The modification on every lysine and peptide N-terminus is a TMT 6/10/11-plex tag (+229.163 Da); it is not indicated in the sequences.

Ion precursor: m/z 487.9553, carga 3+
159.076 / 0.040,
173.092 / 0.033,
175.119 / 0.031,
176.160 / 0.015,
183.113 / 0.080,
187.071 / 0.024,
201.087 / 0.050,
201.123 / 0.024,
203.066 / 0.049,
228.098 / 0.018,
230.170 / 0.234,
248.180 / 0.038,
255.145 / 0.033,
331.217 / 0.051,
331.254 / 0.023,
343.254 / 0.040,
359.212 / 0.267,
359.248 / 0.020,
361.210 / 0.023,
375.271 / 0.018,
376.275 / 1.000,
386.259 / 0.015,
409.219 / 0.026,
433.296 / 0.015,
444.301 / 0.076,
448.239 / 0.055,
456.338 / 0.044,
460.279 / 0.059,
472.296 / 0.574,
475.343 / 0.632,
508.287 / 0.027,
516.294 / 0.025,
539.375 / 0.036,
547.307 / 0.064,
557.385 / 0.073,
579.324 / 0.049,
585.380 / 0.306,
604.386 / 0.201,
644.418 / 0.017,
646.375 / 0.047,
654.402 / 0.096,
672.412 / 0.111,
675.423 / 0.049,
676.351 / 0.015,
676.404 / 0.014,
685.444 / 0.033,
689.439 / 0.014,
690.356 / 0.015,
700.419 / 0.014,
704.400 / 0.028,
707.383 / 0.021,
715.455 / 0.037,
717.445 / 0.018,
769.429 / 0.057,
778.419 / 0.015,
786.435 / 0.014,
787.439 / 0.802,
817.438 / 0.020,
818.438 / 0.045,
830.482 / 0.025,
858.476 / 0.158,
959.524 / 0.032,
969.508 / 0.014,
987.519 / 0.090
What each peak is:
376.275 y_1+ +K
475.343 y_2+ +V
604.386 y_3+ +E
675.423 y_4+ +A
359.212 b_1+ +E
472.296 b_2+ +L
585.380 b_3+ +L
672.412 b_4+ +S
787.439 b_5+ +D
858.476 b_6+ +A
987.519 b_7+ +E
359.248 y_1-NH3+
654.402 b_4-H2O+
769.429 b_5-H2O+
969.508 b_7-H2O+
331.217 a_1+
444.301 a_2+
557.385 a_3+
644.418 a_4+
830.482 a_6+
959.524 a_7+
159.076 internal DA-CO
173.092 internal AE-CO
183.113 internal LS-H2O
187.071 internal DA
201.087 internal AE
201.123 internal LS
203.066 internal SD
230.170 intact tag
Peptide matches:
1) ELLSDAEVK, high
PTMs: only the fixed ones
Molecular formula: C59[13C]8H114N12[15N]2O21
Calculated monoisotopic mass: 1460.8492 Da
Bonds covered: 8 of 8
Observed mass: 1460.844 Da

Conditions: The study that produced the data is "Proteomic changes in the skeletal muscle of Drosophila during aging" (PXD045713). The origin of the sample is Drosophila melanogaster. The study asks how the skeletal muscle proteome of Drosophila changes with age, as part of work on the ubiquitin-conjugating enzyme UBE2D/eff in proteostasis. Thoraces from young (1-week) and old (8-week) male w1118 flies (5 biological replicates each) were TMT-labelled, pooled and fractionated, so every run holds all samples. Conditions of this sample: run type: fraction series; strain: w1118; material: thorax (skeletal muscle), male; mixed conditions: age 1 week and 8 weeks; fraction: 8. The peptides result from digestion with trypsin. The mass spectrometer used was Orbitrap Fusion, with HCD as the fragmentation method.